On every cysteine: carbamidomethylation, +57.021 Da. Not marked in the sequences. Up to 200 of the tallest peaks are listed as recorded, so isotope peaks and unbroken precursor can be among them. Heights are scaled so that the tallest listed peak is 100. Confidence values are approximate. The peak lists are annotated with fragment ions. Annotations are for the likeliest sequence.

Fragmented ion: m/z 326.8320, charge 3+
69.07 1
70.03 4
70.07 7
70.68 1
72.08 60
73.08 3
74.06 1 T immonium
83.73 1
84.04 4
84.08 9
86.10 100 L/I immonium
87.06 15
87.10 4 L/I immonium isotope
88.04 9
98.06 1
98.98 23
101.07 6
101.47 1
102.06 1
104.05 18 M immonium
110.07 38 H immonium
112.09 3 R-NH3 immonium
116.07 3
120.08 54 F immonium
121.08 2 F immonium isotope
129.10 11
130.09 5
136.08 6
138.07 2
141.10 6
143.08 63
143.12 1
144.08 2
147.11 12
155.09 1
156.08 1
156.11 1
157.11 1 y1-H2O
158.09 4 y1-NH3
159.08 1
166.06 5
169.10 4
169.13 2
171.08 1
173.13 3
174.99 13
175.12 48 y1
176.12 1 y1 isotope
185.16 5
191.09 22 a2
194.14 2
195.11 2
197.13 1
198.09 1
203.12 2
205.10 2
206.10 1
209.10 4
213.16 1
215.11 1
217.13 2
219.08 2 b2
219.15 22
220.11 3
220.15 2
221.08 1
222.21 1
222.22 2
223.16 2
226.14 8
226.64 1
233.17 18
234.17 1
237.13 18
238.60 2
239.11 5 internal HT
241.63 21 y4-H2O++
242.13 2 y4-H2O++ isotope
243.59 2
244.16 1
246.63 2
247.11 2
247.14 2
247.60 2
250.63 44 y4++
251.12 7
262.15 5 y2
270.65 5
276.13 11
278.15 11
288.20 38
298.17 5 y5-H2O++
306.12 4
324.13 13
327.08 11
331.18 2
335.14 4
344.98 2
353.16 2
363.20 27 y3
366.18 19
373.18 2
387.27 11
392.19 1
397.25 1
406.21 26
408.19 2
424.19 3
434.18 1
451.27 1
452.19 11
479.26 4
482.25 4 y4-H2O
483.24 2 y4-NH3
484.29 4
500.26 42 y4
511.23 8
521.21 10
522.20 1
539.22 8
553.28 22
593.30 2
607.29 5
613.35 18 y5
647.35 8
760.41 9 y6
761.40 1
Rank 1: SMFIHTSR, probability 0.99
Matched intensity: 42% | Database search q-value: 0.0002 | Protein: Large ribosomal subunit protein uL3 (SMACR_04198, A0A8S8ZHN6) | Protein's organism: Sordaria macrospora | Neutral mass: 977.474 Da | Order not shown by the fragments: S1-M2

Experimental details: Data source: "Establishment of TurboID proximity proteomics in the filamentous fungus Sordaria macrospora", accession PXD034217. The specimen is from Sordaria macrospora. The proteins underwent trypsin digestion. Mass spectrometer: Q Exactive HF. Fragments with a clear isotope pattern were recalculated as singly charged ions.